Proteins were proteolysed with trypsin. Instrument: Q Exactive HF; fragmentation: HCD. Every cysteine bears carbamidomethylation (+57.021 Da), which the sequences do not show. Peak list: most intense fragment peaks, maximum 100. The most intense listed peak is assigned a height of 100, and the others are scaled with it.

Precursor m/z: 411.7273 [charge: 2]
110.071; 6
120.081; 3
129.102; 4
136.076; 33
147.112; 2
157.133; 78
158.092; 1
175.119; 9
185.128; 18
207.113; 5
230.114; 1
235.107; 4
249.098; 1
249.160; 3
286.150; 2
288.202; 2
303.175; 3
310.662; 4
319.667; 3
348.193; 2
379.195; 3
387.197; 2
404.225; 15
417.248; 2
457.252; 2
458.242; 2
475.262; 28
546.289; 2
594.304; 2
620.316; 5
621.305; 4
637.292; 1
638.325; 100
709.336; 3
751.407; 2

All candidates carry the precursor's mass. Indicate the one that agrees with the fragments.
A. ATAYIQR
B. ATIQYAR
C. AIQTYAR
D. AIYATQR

The answer is D.

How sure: 0.99
Fragment assignments:
immonium Y	136.076
a2	157.133
y1-NH3	158.092
y1	175.119
b2	185.128
internal-YA-CO	207.113
internal-TQ	230.114
internal-YA	235.107
y2-NH3	286.150
y2	303.175
y5-H2O++	310.662
y5++	319.667
b3	348.193
y3-NH3	387.197
y3	404.225
y4-H2O	457.252
y4	475.262
y5-H2O	620.316
y5-NH3	621.305
y5	638.325
y6	751.407